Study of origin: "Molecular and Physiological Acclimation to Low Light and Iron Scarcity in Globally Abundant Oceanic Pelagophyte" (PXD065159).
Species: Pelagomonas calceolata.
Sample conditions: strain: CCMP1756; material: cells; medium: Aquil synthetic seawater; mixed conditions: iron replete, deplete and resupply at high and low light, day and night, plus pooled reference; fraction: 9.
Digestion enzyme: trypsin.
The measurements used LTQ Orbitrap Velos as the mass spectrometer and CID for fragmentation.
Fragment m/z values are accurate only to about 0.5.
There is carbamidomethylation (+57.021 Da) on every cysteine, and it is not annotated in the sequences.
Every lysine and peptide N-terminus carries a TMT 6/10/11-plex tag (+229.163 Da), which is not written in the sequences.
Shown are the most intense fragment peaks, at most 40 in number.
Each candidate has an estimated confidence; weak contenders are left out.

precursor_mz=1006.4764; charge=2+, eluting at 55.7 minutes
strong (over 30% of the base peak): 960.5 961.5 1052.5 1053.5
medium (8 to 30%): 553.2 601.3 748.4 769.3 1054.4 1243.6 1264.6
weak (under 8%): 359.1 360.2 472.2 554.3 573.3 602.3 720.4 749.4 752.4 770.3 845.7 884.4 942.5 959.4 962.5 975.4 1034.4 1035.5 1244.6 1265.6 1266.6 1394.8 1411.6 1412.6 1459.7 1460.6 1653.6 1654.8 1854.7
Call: ELEFPDPADTDYNTR 0.99
Share of listed intensity explained: 94% | From protein: Transketolase-like pyrimidine-binding domain-containing protein (PECAL_5P15160, A0A8J2SP68) | Observed mass: 2010.938 Da
Annotated peaks:
b1	359.1
b2	472.2
y4	553.2
y4 isotope	554.3
a3	573.3
b3	601.3
b3 isotope	602.3
a4	720.4
b4	748.4
b4 isotope	749.4
y6-NH3	752.4
y6	769.3
y6 isotope	770.3
y7	884.4
b6-H2O	942.5
b6	960.5
b6 isotope	961.5
y9-H2O	1034.4
y9-NH3	1035.5
y9	1052.5
y9 isotope	1053.5
b9	1243.6
b9 isotope	1244.6
y11	1264.6
y11 isotope	1265.6
y12	1411.6
y12 isotope	1412.6
b11	1459.7
b11 isotope	1460.6
y14	1653.6
y14 isotope	1654.8